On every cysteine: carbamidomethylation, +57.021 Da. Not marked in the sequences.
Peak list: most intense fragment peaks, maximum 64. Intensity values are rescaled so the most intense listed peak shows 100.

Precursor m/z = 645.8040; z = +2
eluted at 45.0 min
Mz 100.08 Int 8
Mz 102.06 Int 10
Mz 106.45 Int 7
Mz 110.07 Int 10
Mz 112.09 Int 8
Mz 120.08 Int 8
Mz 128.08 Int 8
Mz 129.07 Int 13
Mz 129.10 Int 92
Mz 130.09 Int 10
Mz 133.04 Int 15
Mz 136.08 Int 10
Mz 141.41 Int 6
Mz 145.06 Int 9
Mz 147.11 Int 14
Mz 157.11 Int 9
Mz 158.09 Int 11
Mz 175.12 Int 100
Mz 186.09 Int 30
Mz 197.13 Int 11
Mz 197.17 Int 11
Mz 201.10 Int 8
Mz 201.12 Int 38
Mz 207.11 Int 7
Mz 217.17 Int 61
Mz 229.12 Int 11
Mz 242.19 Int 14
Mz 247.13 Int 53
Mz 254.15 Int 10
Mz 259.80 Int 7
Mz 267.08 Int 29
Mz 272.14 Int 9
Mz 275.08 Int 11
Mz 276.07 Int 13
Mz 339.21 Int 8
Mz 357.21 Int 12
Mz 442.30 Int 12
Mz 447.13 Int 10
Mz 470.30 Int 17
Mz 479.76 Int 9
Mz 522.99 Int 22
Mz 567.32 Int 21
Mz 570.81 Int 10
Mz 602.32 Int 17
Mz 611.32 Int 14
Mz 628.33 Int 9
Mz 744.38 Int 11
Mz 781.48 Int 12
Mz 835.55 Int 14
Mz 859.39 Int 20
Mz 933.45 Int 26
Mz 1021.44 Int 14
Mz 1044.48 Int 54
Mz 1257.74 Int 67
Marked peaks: 247.13 is y2 +LD | 242.19 is b2 +KL | 357.21 is b3 +D | 470.30 is b4 +L | 744.38 is b6 +NC | 859.39 is b7 +D | 1044.48 is b9 +GQ | 229.12 is y2-H2O | 339.21 is b3-H2O | 567.32 is b5-NH3 | 442.30 is a4 | 447.13 is int NCDG | 133.04 is imm. C(cam)
ID: KLDLNCDGQLD
Conf.: 0.99
PTMs: only the fixed ones; Mass error: +1.0 ppm; Backbone bonds with an ion: 6 of 10; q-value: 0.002; From protein: Protein S100-A11 (S100a11, P50543); Position in protein: 61-71; Observed mass: 1289.593 Da

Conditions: The sample under study is from Mus musculus. Label-free proteomics of mouse lymphatic endothelial cells and primary dendritic cells treated with IFN-gamma with or without the biogenic amine 3-HKA. Lysates were fractionated by 1D gel into bands and analysed in triplicate to find pathways that 3-HKA changes. Recorded for this sample: extract: total cell lysate, 1D gel bands. The digesting enzyme was trypsin. Run on Q Exactive.